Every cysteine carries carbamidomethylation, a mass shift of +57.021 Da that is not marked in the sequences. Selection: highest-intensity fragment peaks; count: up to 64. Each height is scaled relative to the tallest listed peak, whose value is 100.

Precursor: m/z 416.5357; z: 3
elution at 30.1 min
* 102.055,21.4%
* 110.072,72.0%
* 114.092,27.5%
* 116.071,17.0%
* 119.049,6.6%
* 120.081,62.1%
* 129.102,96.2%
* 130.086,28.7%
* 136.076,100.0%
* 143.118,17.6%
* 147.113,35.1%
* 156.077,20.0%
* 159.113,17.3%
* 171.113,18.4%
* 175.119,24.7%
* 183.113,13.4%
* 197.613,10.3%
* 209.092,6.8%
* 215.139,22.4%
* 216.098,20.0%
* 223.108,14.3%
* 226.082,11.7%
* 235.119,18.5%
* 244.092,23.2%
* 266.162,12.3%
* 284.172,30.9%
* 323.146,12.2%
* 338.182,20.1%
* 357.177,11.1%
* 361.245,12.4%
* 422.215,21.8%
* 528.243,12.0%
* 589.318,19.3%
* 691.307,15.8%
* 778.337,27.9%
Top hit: LNEISYEDHK, 0.99
Mods: none
Elemental formula: C54H82N14O20
Error: +1.8 ppm
Backbone bonds with an ion: 6 of 9
Source protein: Complement factor B (CFB, A0A3Q2IDD2)
Protein positions: 339-348
Organism: Equus caballus
Matched peaks: 102.055 -> imm. E; 110.072 -> imm. H; 129.102 -> y1-H2O; 130.086 -> y1-NH3; 136.076 -> imm. Y; 147.113 -> y1; 266.162 -> y2-H2O; 284.172 -> y2; 357.177 -> b3; 528.243 -> y4; 691.307 -> y5; 778.337 -> y6

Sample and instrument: The origin of the sample is Equus caballus. Conditions of this sample: material: synovial fluid; extract: ProteoMiner depleted. Proteolysis was carried out with trypsin. Which instrument? Q Exactive.